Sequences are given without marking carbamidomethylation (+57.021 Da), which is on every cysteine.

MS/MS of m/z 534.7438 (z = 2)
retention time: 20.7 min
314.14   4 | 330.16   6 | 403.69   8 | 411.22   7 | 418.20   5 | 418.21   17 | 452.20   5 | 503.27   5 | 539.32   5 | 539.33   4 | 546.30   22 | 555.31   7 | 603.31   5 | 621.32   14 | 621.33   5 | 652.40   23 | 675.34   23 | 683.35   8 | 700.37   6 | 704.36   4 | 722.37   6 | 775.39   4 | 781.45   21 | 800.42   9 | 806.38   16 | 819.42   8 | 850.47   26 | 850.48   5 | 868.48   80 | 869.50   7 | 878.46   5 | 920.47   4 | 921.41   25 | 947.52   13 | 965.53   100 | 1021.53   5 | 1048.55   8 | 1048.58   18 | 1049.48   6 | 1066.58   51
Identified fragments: 418.20 [y4] | 546.30 [y5] | 675.34 [y6] | 806.38 [y7] | 403.69 [y7(2+)] | 921.41 [y8] | 452.20 [y8-H2O(2+)]
Proposed sequence: FDMEKGEGR
Probability correct: 0.99
Explained intensity: 17%
Stretches of unproven order: G6-R9

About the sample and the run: The sample material stems from Chryseobacterium nematophagum. The sample: material: culture supernatant (secreted proteins); time: overnight culture; extract: TCA precipitation. Proteins were digested with trypsin. Source instrument: timsTOF HT.